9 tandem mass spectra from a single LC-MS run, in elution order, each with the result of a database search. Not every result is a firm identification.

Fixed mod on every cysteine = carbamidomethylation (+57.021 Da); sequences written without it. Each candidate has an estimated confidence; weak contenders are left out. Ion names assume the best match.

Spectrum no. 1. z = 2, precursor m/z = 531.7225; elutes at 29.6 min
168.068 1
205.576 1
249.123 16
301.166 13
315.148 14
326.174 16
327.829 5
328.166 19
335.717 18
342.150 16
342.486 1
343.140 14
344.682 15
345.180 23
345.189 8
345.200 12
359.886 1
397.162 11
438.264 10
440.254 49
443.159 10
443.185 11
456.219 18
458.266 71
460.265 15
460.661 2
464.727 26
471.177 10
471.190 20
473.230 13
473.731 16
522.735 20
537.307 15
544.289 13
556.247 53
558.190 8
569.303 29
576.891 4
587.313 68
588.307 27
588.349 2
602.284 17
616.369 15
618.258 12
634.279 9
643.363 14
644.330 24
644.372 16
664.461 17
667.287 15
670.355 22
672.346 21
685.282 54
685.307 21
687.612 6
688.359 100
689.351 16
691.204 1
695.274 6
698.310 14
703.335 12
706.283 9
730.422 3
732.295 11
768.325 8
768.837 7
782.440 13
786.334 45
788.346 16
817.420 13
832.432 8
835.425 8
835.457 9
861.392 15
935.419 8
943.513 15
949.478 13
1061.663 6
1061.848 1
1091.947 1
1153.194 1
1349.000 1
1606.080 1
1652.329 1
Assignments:
y6-H3PO4: 688.359
y4-H3PO4: 458.266
y5-H3PO4: 587.313
y5: 685.282
y4: 556.247
y6: 786.334
b5-H2O: 602.284
a2: 249.123
y5-H2O: 667.287
y6-H3PO4^2: 344.682
b6-H2O: 703.335
y3: 443.159
y6-H2O: 768.325
y3-H3PO4: 345.189
y7-H3PO4: 835.425
Putative peptide: EFTEITS(+79.97)R
Match confidence: 0.85
Other possibilities: EFTEIT(+79.97)SR - 0.15
Same sequence; the site is what is uncertain.
Modified residues: phosphorylation on S7 | Theoretical neutral mass: 1061.4431 Da | Measured neutral mass: 1061.430 Da

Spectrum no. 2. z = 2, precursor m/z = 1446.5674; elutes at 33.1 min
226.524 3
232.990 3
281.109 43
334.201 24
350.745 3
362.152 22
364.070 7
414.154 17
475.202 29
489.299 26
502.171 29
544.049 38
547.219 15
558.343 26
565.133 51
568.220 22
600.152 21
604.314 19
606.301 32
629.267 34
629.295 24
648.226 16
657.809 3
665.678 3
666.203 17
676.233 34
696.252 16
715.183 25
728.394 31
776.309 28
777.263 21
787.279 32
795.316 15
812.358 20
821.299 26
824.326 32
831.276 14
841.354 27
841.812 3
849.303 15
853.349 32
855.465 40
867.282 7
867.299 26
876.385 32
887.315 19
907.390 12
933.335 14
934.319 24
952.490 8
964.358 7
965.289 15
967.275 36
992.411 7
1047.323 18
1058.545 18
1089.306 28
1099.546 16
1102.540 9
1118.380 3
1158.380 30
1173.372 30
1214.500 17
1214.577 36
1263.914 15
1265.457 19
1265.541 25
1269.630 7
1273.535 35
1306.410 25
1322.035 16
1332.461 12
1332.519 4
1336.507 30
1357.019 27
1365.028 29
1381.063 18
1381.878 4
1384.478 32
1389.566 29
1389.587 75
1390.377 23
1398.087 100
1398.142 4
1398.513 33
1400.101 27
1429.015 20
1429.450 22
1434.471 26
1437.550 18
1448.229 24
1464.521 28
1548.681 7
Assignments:
y7: 855.465
y10: 1214.577
b10-H2O: 1173.372
b12-H3PO4: 1336.507
y23^2: 1365.028
b12: 1434.471
y4: 489.299
b8-H3PO4: 867.299
p-H2O^2: 1437.550
y9: 1099.546
b8: 965.289
y15-NH3^2: 907.390
y8-H2O: 952.490
b9-H3PO4: 964.358
Putative peptide: YS(+79.97)DTTDSDPENEPFDEDQHTQITK
Match confidence: 0.50
Other possibilities: YSDTTDS(+79.97)DPENEPFDEDQHTQITK - 0.20; YSDT(+79.97)TDSDPENEPFDEDQHTQITK - 0.10; YSDTT(+79.97)DSDPENEPFDEDQHTQITK - 0.05
Same sequence; the site is what is uncertain.
Measured neutral mass: 2891.120 Da

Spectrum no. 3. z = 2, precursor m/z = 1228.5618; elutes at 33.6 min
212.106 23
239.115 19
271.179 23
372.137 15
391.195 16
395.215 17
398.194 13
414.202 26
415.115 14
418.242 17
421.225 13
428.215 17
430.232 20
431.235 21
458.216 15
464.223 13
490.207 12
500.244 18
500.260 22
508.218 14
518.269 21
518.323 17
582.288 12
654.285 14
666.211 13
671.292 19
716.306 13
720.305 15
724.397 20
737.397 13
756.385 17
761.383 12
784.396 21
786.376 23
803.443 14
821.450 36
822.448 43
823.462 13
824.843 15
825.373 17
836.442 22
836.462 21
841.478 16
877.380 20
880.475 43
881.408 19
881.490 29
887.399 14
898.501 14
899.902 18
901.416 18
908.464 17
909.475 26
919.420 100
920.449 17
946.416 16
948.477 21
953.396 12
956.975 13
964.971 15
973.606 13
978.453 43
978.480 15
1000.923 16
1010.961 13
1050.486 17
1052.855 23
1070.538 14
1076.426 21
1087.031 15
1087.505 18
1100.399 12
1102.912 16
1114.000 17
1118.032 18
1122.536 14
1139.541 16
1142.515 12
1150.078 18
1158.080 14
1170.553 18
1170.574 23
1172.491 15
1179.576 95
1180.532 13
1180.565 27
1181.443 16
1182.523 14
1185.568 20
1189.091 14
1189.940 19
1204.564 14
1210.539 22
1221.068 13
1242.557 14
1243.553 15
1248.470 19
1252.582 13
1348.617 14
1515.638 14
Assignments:
y8: 919.420
p-H3PO4^2: 1179.576
y8-H3PO4: 821.450
b5: 414.202
b9: 784.396
y7-H3PO4: 724.397
y4: 430.232
b8: 671.292
b10-H2O: 881.408
y8-H2O: 901.416
y18-H3PO4^2: 908.464
y20^2: 1050.486
b20-H3PO4^2: 964.971
internal-PPKS(+79.97)PE: 716.306
internal-PPKS(+79.97): 490.207
y22-H2O^2: 1142.515
Putative peptide: GPTTGEGALDLSDVHSPPKS(+79.97)PEGK
Match confidence: 0.90
Other possibilities: n/a
Modified residues: phosphorylation on S20 | Theoretical neutral mass: 2455.1268 Da | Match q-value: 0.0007 | Measured neutral mass: 2455.109 Da

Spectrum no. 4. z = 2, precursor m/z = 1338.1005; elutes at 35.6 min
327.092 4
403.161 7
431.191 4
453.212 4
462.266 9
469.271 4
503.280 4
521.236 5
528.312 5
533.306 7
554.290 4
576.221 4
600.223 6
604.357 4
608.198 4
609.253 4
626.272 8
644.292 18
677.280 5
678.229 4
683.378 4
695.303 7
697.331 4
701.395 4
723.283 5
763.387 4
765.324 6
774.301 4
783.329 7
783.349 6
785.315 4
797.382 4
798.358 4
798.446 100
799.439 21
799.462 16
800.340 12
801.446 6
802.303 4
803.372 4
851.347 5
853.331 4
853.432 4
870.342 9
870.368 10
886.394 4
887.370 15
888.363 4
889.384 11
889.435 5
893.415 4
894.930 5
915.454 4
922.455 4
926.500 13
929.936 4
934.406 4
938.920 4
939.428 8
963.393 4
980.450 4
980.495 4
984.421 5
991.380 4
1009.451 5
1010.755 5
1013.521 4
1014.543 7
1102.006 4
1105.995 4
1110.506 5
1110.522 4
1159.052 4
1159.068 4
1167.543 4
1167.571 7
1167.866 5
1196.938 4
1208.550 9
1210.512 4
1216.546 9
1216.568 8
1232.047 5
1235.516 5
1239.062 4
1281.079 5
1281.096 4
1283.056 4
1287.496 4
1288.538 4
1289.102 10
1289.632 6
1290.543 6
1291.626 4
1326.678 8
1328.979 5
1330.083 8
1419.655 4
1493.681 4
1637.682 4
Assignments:
y8: 798.446
b9: 887.370
y9: 926.500
b8: 800.340
p-H3PO4^2: 1289.102
b9-NH3: 870.342
y4: 462.266
y24^2: 1216.568
b8-NH3: 783.329
y24-H3PO4^2: 1167.571
y5: 533.306
b6: 600.223
y18-H3PO4^2: 889.435
y17^2: 894.930
b10: 984.421
y7: 701.395
y22-NH3^2: 1102.006
y10: 1013.521
y22^2: 1110.522
y18-NH3^2: 929.936
y7-H2O: 683.378
y17-NH3^2: 886.394
Putative peptide: DQPDGSSLSPAQS(+79.97)PSQSQPPAASSLR
Match confidence: 0.55
Other possibilities: DQPDGSSLSPAQSPS(+79.97)QSQPPAASSLR - 0.20; DQPDGSSLSPAQSPSQS(+79.97)QPPAASSLR - 0.10
Same sequence; the site is what is uncertain.
Measured neutral mass: 2674.186 Da

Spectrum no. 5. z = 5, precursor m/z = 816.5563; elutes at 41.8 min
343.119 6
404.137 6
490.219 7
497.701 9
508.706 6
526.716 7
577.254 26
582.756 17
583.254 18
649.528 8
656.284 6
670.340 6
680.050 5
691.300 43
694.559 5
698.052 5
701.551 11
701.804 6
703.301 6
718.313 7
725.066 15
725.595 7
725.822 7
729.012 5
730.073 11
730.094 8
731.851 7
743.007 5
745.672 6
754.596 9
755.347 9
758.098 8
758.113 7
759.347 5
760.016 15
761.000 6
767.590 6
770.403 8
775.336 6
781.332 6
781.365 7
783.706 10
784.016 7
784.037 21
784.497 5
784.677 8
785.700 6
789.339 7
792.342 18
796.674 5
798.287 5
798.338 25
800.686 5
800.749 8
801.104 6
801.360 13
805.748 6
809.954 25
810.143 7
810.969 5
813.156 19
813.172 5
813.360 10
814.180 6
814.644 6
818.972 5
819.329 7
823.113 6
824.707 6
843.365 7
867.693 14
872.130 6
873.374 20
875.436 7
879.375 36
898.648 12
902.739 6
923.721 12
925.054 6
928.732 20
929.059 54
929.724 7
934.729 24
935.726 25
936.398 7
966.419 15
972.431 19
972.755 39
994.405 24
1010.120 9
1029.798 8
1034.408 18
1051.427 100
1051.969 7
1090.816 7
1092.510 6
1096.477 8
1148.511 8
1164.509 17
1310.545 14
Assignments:
y10: 1051.427
y6: 691.300
y8: 879.375
y5: 577.254
y9: 994.405
b23^3: 934.729
b21^3: 873.374
b24^3: 972.431
p-NH3^5: 813.156
y11^2 M+1: 583.254
y7: 792.342
y10-NH3: 1034.408
y11^2: 582.756
y11: 1164.509
p-NH3^5 M+1: 813.360
b25^3: 1010.120
y9^2: 497.701
b28^3: 1096.477
y4: 490.219
Putative peptide: EDSCHRLS(+79.97)PVKGEFHQEFQPEPSLLGDSTNSGEER
Match confidence: 0.75
Other possibilities: EDS(+79.97)CHRLSPVKGEFHQEFQPEPSLLGDSTNSGEER - 0.10
Same sequence; the site is what is uncertain.
Measured neutral mass: 4077.745 Da

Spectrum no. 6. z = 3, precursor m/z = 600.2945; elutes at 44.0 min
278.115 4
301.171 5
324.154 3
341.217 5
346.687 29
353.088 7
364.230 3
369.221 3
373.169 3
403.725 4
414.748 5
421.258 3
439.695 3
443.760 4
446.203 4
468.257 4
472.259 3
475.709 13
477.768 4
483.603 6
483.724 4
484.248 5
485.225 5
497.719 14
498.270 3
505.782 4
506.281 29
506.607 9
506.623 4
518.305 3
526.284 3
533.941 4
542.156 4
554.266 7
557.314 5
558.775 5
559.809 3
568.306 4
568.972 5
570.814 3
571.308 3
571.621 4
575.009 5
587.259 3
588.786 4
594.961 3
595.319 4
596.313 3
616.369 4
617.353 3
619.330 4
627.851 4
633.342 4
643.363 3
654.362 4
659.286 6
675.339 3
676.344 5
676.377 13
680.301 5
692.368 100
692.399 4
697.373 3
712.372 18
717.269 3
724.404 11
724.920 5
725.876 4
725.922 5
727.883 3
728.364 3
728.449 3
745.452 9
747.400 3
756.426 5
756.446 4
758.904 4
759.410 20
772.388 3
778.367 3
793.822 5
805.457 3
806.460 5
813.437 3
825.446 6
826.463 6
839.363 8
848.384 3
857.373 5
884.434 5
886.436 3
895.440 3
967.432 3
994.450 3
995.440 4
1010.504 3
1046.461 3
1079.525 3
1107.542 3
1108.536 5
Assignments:
y6: 692.368
y6^2: 346.687
b8-H3PO4: 759.410
b9^2: 497.719
y13^2: 724.404
b8-H2O: 839.363
b10^2: 554.266
b6: 659.286
b8: 857.373
y14-H3PO4^2: 758.904
y5: 595.319
y10^2: 570.814
y7: 805.457
b9: 994.450
y4: 498.270
b10: 1107.542
internal-PPE: 324.154
y3: 369.221
y6-NH3: 675.339
a10: 1079.525
Putative peptide: SPS(+79.97)PPLPTHIPPEPPR
Match confidence: 0.65
Other possibilities: S(+79.97)PSPPLPTHIPPEPPR - 0.35
Same sequence; the site is what is uncertain.
Measured neutral mass: 1797.862 Da

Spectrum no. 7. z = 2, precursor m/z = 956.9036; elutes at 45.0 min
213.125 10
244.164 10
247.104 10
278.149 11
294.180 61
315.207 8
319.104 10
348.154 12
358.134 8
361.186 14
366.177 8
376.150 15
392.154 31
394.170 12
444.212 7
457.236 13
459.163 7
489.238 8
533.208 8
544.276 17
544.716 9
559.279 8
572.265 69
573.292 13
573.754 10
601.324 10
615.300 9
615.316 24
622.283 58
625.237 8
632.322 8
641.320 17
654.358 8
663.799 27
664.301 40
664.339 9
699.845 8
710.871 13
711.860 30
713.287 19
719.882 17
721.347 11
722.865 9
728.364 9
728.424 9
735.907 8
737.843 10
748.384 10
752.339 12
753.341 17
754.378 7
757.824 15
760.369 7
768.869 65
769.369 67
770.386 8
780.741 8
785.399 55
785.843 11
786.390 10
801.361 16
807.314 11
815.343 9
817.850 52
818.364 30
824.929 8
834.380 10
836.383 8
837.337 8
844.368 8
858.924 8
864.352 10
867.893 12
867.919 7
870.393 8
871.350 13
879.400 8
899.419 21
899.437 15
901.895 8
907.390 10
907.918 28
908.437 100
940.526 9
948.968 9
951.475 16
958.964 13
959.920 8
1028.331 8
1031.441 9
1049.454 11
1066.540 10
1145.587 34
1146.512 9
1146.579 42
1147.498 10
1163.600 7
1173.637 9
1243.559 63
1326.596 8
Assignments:
b5-H3PO4: 572.265
y14-H3PO4^2 M+1: 769.369
y14-H3PO4^2: 768.869
y11: 1243.559
y11^2: 622.283
y7: 785.399
y14^2: 817.850
y12-H3PO4^2 M+1: 664.301
y11-H3PO4: 1145.587
p-H3PO4^2: 907.918
y12-H3PO4^2: 663.799
y9-H3PO4: 951.475
b3: 376.150
y11-H3PO4^2: 573.292
a3: 348.154
y9: 1049.454
y2: 244.164
b7: 864.352
y10^2: 573.754
y9-H2O: 1031.441
y10: 1146.512
b4: 489.238
b3-H2O: 358.134
y12-H3PO4: 1326.596
internal-PPPS(+79.97): 459.163
Putative peptide: DYPLT(+79.97)PPPS(+79.97)PTVDEPK
Match confidence: 0.98
Other possibilities: n/a
Modified residues: phosphorylation on T5 and phosphorylation on S9 | Theoretical neutral mass: 1911.7944 Da | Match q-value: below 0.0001 | Measured neutral mass: 1911.793 Da

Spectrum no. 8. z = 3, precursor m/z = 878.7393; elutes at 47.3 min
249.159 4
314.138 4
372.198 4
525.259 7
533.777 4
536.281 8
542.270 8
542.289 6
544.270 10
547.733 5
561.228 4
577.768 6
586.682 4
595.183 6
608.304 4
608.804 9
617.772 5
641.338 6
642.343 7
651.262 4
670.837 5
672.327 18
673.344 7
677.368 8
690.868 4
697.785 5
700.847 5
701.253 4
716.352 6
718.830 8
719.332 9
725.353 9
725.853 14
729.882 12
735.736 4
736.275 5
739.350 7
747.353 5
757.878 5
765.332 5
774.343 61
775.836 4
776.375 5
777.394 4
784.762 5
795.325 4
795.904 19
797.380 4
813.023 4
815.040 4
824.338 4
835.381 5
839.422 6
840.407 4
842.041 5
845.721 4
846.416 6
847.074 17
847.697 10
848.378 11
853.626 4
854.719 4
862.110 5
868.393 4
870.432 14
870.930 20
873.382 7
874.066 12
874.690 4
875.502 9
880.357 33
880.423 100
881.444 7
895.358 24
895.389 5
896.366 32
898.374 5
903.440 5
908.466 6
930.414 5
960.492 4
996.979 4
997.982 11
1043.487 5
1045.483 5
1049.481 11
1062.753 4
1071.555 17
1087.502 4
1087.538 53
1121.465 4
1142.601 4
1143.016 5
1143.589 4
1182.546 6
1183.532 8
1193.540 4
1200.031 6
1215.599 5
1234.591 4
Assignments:
b14^2: 774.343
y9: 1087.538
b8: 895.358
y15^2 M+1: 870.930
y11^2: 672.327
y15^2: 870.432
b14-H3PO4^2 M+1: 725.853
y18^2: 997.982
y9^2: 544.270
b14-H3PO4^2: 725.353
b5-H3PO4: 542.270
y10: 1215.599
y12^2: 700.847
b19^2: 1043.487
b14-H2O^2: 765.332
b21-NH3^2: 1143.016
b11^2: 617.772
b3: 372.198
b10: 1121.465
b7: 824.338
b8-H3PO4: 797.380
b10^2: 561.228
y10^2: 608.304
Putative peptide: RQSST(+79.97)PSAPELGQQPDVNISEWK
Match confidence: 0.45
Other possibilities: RQSS(+79.97)TPSAPELGQQPDVNISEWK - 0.30; RQSSTPS(+79.97)APELGQQPDVNISEWK - 0.10; another sequence or form - 0.15
Same sequence; the site is what is uncertain.
Measured neutral mass: 2633.196 Da

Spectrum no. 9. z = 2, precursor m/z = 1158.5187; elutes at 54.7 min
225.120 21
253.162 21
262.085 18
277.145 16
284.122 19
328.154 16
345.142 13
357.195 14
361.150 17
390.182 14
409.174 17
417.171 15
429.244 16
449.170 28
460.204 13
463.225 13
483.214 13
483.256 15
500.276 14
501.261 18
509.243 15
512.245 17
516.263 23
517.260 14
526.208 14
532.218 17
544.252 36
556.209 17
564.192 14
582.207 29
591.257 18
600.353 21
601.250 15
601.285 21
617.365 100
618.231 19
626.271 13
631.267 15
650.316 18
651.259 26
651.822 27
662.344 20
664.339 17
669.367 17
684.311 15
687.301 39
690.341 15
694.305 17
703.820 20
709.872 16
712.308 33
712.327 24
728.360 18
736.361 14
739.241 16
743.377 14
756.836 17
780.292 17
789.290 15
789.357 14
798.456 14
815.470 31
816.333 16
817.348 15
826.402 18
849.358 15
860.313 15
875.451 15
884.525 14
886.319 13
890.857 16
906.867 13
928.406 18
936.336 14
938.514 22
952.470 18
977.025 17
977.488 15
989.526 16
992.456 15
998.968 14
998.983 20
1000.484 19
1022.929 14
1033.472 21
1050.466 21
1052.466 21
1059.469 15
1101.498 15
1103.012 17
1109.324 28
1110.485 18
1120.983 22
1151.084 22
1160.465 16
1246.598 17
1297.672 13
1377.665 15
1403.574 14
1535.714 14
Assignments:
y5: 617.365
b5: 544.252
y7: 815.470
y13^2: 712.327
a5: 516.263
b6: 601.285
y13-NH3^2: 703.820
b14-H3PO4: 1403.574
Putative peptide: SDLDLGYEPEGSAS(+79.97)PTPPYLK
Match confidence: 0.70
Other possibilities: SDLDLGYEPEGS(+79.97)ASPTPPYLK - 0.15; another sequence or form - 0.15
Same sequence; the site is what is uncertain.
Measured neutral mass: 2315.023 Da

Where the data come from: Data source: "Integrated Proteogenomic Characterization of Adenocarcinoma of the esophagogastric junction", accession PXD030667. In terms of species, the sample is from Homo sapiens. Digestion was done with trypsin. Analysis was carried out on autoflex.